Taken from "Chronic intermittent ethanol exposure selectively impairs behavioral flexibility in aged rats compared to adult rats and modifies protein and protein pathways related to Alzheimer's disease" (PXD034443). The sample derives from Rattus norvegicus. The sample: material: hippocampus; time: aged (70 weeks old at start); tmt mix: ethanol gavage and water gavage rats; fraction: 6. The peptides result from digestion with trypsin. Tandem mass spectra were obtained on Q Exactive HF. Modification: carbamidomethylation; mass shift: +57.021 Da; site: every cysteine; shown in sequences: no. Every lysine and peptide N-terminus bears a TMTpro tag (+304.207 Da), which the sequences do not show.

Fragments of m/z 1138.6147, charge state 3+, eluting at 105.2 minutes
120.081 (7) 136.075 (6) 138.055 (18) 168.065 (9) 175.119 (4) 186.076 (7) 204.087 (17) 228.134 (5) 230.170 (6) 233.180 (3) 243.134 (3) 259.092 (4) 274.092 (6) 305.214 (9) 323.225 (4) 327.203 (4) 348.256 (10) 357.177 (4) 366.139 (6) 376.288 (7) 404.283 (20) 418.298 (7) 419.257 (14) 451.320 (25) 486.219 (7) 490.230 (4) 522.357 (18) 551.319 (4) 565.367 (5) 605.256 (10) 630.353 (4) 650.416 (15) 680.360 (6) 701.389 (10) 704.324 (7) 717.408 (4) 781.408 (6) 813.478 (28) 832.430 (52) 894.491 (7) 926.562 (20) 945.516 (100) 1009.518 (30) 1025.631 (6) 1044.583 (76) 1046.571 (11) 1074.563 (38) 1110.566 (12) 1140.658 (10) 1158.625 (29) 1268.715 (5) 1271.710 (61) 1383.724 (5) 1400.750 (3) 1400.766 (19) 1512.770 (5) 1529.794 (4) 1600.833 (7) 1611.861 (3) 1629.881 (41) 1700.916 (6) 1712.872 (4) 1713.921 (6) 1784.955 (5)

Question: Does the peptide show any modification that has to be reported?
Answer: No, nothing to report.

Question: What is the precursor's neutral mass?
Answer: 3412.822 Da, the result of (m/z minus 1.00728) times 3.

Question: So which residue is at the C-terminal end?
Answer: Lysine, K.

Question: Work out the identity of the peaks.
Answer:
- y1 +K, 451.320
- y2 +A, 522.357
- y3 +Q, 650.416
- y4 +Y, 813.478
- y5 +L, 926.562
- y6 +V, 1025.631
- y7 +D, 1140.658
- y8 +Q, 1268.715
- y11 +PTY, 1629.881
- y12 +A, 1700.916
- b1 +N, 419.257
- b3 +PN, 630.353
- b4 +A, 701.389
- b5 +M, 832.430
- b6 +L, 945.516
- b7 +V, 1044.583
- b8 +N, 1158.625
- b9 +L, 1271.710
- b10 +E, 1400.750
- b11 +E, 1529.794
- b12 +A, 1600.833
- b13 +L, 1713.921
- b14 +A, 1784.955
- y11-H2O, 1611.861
- b10-NH3, 1383.724
- b11-NH3, 1512.770
- int(NL), 228.134
- int(LE), 243.134
- int(EE), 259.092
- int(LVN), 327.203
- int(NLE), 357.177
- int(NLEE), 486.219
- int(PTYQ), 490.230
- int(PTYQD), 605.256
- int(PTYQDV), 704.324
- imm(Y), 136.075
- tag ion, 305.214

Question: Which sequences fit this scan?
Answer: NPNAMLVNLEEALAPTYQDVLYQAK
Confidence: very strong

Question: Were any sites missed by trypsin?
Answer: No site was missed.

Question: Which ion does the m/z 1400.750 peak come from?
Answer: At m/z 1400.750: b10, corresponding to the first 10 residues (NPNAMLVNLE), charge 1+.

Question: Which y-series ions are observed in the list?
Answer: y1, y2, y3, y4, y5, y6, y7, y8, y11 and y12.

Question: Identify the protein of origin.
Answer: IQ motif containing GTPase activating protein 1 (Iqgap1, A0A8I6AJK7), residues 361 to 385.